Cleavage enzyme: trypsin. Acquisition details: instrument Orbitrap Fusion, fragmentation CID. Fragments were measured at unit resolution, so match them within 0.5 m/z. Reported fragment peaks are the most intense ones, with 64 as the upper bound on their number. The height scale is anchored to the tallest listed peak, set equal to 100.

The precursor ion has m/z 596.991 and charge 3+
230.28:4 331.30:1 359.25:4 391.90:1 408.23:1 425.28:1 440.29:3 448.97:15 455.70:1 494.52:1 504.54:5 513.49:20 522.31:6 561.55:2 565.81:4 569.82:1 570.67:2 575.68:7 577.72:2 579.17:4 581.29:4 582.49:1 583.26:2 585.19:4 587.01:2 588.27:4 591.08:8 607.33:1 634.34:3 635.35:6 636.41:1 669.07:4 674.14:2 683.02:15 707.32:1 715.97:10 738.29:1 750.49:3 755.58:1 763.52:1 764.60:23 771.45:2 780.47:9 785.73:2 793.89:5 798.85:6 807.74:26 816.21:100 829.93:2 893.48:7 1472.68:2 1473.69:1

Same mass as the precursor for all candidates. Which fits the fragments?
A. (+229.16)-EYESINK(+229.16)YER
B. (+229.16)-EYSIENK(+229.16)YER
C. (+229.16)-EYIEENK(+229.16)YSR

C, (+229.16)-EYIEENK(+229.16)YSR. Matched ions (b and y): 7 for A, 6 for B and 14 for C.

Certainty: firm
Identified fragments: 359.25 -> b1 | 425.28 -> y3 | 448.97 -> y5^2 | 513.49 -> y6^2 | 522.31 -> b2 | 591.08 -> precursor-H2O^3 | 634.34 -> y8^2 | 635.35 -> b3 | 636.41 -> b3 isotope | 674.14 -> b7-H2O^2 | 683.02 -> b7^2 | 715.97 -> y9^2 | 764.60 -> b8^2 | 798.85 -> b9-H2O^2 | 807.74 -> b9^2 | 893.48 -> b5